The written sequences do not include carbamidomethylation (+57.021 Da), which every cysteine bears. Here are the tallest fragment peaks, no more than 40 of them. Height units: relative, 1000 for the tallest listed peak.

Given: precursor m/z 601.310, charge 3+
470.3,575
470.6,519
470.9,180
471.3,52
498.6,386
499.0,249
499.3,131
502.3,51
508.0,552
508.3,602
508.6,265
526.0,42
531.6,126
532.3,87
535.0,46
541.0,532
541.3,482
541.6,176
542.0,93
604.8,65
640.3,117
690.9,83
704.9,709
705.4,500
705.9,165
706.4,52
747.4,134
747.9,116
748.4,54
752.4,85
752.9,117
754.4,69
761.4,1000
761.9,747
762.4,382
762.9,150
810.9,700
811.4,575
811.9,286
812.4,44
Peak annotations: [(761.4, "b14++"), (704.9, "b13++"), (810.9, "b15++"), (508.0, "b9++"), (499.0, "b9-H2O++"), (640.3, "b12++"), (752.4, "b14-H2O++"), (604.8, "b11++")]
Plausible peptides: {"RENAKAKTDHGAEIVY": "confident"}
Formula: C77H124N24O26
Theoretical neutral mass: 1800.9119 Da
Share of listed intensity explained: 31%
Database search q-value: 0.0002
From protein: Microtubule-associated protein tau (MAPT, P10636)
Protein positions: 696-711
Neutral mass: 1800.908 Da
Residues whose order the peaks leave open: R1-D9, H10-G11

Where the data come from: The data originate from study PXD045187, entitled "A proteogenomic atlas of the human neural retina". Sampled organism(s): Homo sapiens. Sample details: material: neural retina; clinical group: healthy (no visual impairment). The proteins were cleaved with chymotrypsin. The data come from timsTOF Pro 2. Fragment tolerance: 0.5 m/z.